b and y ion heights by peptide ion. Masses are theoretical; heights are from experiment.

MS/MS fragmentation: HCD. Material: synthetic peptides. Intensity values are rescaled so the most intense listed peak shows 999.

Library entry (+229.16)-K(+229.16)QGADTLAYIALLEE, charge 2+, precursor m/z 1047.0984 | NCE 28
277.103   10 [y(2)]
390.187   20 [y(3)]
503.271   10 [y(4)]
574.308   10 [y(5)]
586.856   30 [b(7)++]
622.374   110 [b(8)++]
703.906   300 [b(9)++]
760.448   410 [b(10)++]
795.966   999 [b(11)++]
852.508   629 [b(12)++]
909.050   180 [b(13)++]
958.572   20 [b(5)]
973.572   170 [b(14)++]
1172.704   10 [b(7)]
1243.741   30 [b(8)]
1406.804   30 [b(9)]
1519.888   20 [b(10)]
1590.926   20 [b(11)]

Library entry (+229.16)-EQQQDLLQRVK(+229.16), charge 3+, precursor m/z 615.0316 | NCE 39
359.213   156 [b(1)]
376.276   312 [y(1)]
380.256   31 [y(4)++]
436.798   31 [y(5)++]
475.344   219 [y(2)]
487.271   156 [b(2)]
493.340   999 [y(6)++]
550.853   31 [y(7)++]
678.912   62 [y(9)++]
684.875   94 [b(9)++]
742.941   125 [y(10)++]
858.415   500 [b(5)]
971.500   94 [b(6)]
1084.584   31 [b(7)]

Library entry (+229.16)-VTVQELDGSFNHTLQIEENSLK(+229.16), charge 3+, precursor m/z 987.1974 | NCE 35
329.239   384 [b(1)]
376.276   999 [y(1)]
430.286   218 [b(2)]
489.360   256 [y(2)]
529.355   218 [b(3)]
576.392   230 [y(3)]
657.413   269 [b(4)]
690.435   295 [y(4)]
778.899   192 [b(12)++]
786.456   474 [b(5)]
819.477   320 [y(5)]
829.423   256 [b(13)++]
885.965   77 [b(14)++]
899.540   192 [b(6)]
948.520   563 [y(6)]
949.994   179 [b(15)++]
973.513   64 [y(15)++]
1006.536   51 [b(16)++]
1014.567   577 [b(7)]
1061.604   487 [y(7)]
1071.588   179 [b(8)]
1158.620   269 [b(9)]
1189.663   307 [y(8)]
1302.747   320 [y(9)]
1305.689   141 [b(10)]
1403.794   282 [y(10)]
1419.732   320 [b(11)]

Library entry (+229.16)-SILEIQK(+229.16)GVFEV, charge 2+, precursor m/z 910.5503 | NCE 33
317.202   350 [b(1)]
394.197   20 [y(3)]
430.286   440 [b(2)]
543.370   320 [b(3)]
635.910   440 [b(7)++]
664.421   440 [b(8)++]
672.413   500 [b(4)]
713.955   999 [b(9)++]
785.497   270 [b(5)]
787.490   579 [b(10)++]
852.011   889 [b(11)++]
907.545   200 [y(6)]
913.556   170 [b(6)]
1035.604   190 [y(7)]
1148.688   160 [y(8)]
1277.730   120 [y(9)]
1390.814   130 [y(10)]
1503.898   40 [y(11)]

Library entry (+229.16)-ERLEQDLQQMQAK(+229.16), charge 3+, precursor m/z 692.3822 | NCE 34
359.213   90 [b(1)]
376.276   519 [y(1)]
379.224   110 [b(4)++]
443.253   50 [b(5)++]
447.313   549 [y(2)]
500.767   999 [b(6)++]
557.309   180 [b(7)++]
575.371   390 [y(3)]
621.338   470 [b(8)++]
685.367   559 [b(9)++]
706.412   390 [y(4)]
750.888   120 [b(10)++]
814.917   130 [b(11)++]
834.471   230 [y(5)]
962.529   80 [y(6)]
1000.526   170 [b(6)]
1075.613   70 [y(7)]
1241.669   90 [b(8)]

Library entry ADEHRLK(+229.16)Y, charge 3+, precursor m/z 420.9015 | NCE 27
182.081   90 [y(1)]
187.071   120 [b(2)]
305.141   30 [b(5)++]
361.683   70 [b(6)++]
404.766   170 [y(4)++]
473.295   559 [y(5)++]
537.817   709 [y(6)++]
539.339   90 [y(2)]
540.312   80 [b(7)++]
595.330   999 [y(7)++]
652.423   60 [y(3)]
722.358   110 [b(6)]

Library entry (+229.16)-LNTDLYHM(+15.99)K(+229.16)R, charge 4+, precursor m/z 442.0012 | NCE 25
175.119   30 [y(1)]
266.692   20 [y(2)++]
272.829   80 [y(4)+++]
327.183   120 [y(5)+++]
340.210   70 [y(3)++]
343.254   170 [b(1)]
364.878   260 [y(6)+++]
403.220   50 [y(7)+++]
408.739   679 [y(4)++]
436.903   80 [y(8)+++]
457.297   400 [b(2)]
490.271   999 [y(5)++]
530.962   20 [b(9)+++]
546.813   729 [y(6)++]
558.345   230 [b(3)]
604.326   360 [y(7)++]
654.850   60 [y(8)++]
673.372   699 [b(4)]
786.456   200 [b(5)]
949.519   30 [b(6)]

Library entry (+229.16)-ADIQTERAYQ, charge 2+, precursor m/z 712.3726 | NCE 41
147.076   240 [y(1)]
301.207   170 [b(1)]
310.140   130 [y(2)]
381.177   10 [y(3)]
416.234   999 [b(2)]
522.288   260 [b(7)++]
529.318   400 [b(3)]
537.278   220 [y(4)]
557.806   40 [b(8)++]
639.338   60 [b(9)++]
657.377   529 [b(4)]
666.321   60 [y(5)]
758.425   170 [b(5)]
767.368   90 [y(6)]
887.467   190 [b(6)]
895.427   90 [y(7)]
1008.511   509 [y(8)]
1123.538   130 [y(9)]

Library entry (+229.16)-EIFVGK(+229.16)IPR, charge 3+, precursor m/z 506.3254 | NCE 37
175.119   280 [y(1)]
272.172   170 [y(2)]
359.213   240 [b(1)]
385.256   40 [y(3)]
400.271   50 [y(5)++]
449.805   70 [y(6)++]
472.297   320 [b(2)]
523.340   200 [y(7)++]
566.860   999 [b(6)++]
579.882   340 [y(8)++]
619.365   370 [b(3)]
623.402   420 [b(7)++]
671.929   210 [b(8)++]
718.434   90 [b(4)]
775.455   50 [b(5)]
799.535   130 [y(5)]
898.604   90 [y(6)]
1045.672   90 [y(7)]
1158.756   20 [y(8)]

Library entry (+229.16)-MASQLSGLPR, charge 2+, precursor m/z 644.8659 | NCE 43
175.119   543 [y(1)]
272.172   771 [y(2)]
361.211   824 [b(1)]
385.256   105 [y(3)]
432.248   543 [b(2)]
442.277   210 [y(4)]
519.280   421 [b(3)]
529.309   193 [y(5)]
642.393   123 [y(6)]
647.338   999 [b(4)]
760.422   315 [b(5)]
770.452   88 [y(7)]
847.455   298 [b(6)]
857.484   210 [y(8)]
904.476   579 [b(7)]
928.521   333 [y(9)]
1017.560   88 [b(8)]